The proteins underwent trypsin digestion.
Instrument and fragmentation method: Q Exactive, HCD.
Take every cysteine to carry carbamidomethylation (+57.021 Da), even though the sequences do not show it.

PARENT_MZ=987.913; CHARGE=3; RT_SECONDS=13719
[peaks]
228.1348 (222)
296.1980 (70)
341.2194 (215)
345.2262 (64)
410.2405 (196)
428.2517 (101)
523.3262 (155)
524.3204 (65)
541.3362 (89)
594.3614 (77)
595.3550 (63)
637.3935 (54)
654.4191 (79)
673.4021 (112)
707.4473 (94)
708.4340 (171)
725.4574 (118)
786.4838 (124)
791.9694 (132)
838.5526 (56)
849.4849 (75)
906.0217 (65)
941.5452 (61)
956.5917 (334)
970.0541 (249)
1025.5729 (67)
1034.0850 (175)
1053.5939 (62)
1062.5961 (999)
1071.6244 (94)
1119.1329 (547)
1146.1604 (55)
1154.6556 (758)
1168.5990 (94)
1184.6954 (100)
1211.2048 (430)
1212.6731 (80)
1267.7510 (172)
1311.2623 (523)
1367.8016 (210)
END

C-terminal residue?
The residue is arginine (R).

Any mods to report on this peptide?
No reportable modification.

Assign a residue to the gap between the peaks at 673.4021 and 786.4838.
Gap of 113.0817 observed, consistent with residue mass 113.0841 for leucine or isoleucine (L/I).

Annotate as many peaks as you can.
345.23 (y3) | 673.40 (y6) | 786.48 (y7) | 956.59 (y9) | 1071.62 (y10) | 1184.70 (y11) | 791.97 (y14++) | 849.48 (y15++) | 906.02 (y16++) | 941.55 (y17++) | 970.05 (y18++) | 1034.09 (y19++) | 1062.60 (y20++) | 1119.13 (y21++) | 1154.66 (y22++) | 1211.20 (y23++) | 1267.75 (y24++) | 1311.26 (y25++) | 1367.80 (y26++) | 228.13 (b2) | 341.22 (b3) | 428.25 (b4) | 541.34 (b5) | 654.42 (b6) | 725.46 (b7) | 1025.57 (y19-NH3++) | 410.24 (b4-H2O) | 523.33 (b5-H2O) | 637.39 (b6-NH3) | 707.45 (b7-H2O) | 708.43 (b7-NH3)

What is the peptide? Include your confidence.
NLLSLLALGQGALDRLELDGLLNTLVAR, very strong, 99%

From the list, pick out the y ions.
y3, y6, y7, y9, y10, y11, y14, y15, y16, y17, y18, y19, y20, y21, y22, y23, y24, y25 and y26.

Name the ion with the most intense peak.
The peak at m/z 1062.5961 is y20++: the last 20 residues (GQGALDRLELDGLLNTLVAR), charge 2+.